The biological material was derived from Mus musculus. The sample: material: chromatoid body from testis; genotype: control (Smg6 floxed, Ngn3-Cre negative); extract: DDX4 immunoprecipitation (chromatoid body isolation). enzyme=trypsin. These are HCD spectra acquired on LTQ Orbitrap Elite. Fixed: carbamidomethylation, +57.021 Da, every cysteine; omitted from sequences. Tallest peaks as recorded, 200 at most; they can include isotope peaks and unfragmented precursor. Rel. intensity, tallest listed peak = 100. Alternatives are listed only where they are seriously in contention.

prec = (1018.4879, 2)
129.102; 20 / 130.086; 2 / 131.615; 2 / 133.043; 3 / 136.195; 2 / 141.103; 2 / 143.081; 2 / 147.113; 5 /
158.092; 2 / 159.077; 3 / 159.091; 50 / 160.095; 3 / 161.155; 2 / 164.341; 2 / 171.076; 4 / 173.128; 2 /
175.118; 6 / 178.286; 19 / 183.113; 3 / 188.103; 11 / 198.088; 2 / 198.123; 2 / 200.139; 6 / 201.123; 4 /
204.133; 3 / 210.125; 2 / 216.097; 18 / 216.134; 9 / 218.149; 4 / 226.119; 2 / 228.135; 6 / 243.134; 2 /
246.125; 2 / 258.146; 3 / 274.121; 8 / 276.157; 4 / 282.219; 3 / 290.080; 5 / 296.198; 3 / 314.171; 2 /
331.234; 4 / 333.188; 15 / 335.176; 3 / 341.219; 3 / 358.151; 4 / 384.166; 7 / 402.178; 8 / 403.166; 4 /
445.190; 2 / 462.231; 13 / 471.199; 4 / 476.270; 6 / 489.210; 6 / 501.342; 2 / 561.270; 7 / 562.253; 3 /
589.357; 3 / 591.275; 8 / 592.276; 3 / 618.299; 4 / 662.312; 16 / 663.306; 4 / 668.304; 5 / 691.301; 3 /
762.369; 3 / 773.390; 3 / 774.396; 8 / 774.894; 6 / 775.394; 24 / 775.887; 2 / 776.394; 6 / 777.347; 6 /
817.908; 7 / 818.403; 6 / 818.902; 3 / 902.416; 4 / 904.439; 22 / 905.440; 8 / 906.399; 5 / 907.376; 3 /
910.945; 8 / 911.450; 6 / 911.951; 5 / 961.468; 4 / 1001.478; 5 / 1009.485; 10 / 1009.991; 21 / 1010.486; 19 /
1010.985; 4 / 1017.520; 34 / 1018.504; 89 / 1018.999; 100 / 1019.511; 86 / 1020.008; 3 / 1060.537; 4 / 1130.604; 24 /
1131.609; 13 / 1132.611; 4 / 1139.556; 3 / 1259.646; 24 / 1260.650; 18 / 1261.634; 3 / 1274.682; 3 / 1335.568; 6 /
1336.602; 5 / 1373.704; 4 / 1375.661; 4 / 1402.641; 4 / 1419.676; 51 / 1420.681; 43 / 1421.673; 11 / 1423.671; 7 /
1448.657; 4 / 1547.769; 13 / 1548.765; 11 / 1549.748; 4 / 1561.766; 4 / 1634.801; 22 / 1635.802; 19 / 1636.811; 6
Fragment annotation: 175.118 y1, 333.188 y3, 462.231 y4, 591.275 y5, 662.312 y6, 775.394 y7, 904.439 y8, 1130.604 y10, 1259.646 y11, 1419.676 y12, 1547.769 y13, 774.396 y13^2, 1634.801 y14, 817.908 y14^2, 910.945 y15^2, 961.468 y16^2, 216.097 b2, 402.178 b3, 489.210 b4, 158.092 y1-NH3, 1402.641 y12-NH3, 198.088 b2-H2O, 384.166 b3-H2O, 471.199 b4-H2O, 188.103 a2, 1009.485 parent-H2O^2, 1009.991 parent-NH3^2, 159.077 int GT, 198.123 int SK-H2O, 216.134 int SK, 243.134 int EI, 246.125 int WS-CO, 274.121 int WS, 290.080 int CE, 314.171 int ELA, 403.166 int CEI, 133.043 immonium C(cam), 159.091 immonium W, 160.095 immonium W 13C, 592.276 y5 13C, 774.894 y13^2 13C, 776.394 y7 13C, 818.403 y14^2 13C, 818.902 y14^2 13C2, 905.440 y8 13C, 911.450 y15^2 13C, 911.951 y15^2 13C2, 1010.486 parent-NH3^2 13C, 1010.985 parent-NH3^2 13C2, 1131.609 y10 13C, 1132.611 y10 13C2, 1260.650 y11 13C, 1420.681 y12 13C, 1421.673 y12 13C2, 1548.765 y13 13C, 1635.802 y14 13C, 1636.811 y14 13C2
Candidate: NTWSKCEILELAEEGTR
Confidence in the match: 99%
Molecular formula: C86H138N24O31S; Error: -3.3 ppm; Intensity explained: 54%; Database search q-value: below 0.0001; From protein: Tudor domain-containing protein 6 (Tdrd6, P61407); Protein positions: 2042-2058; Observed mass: 2034.961 Da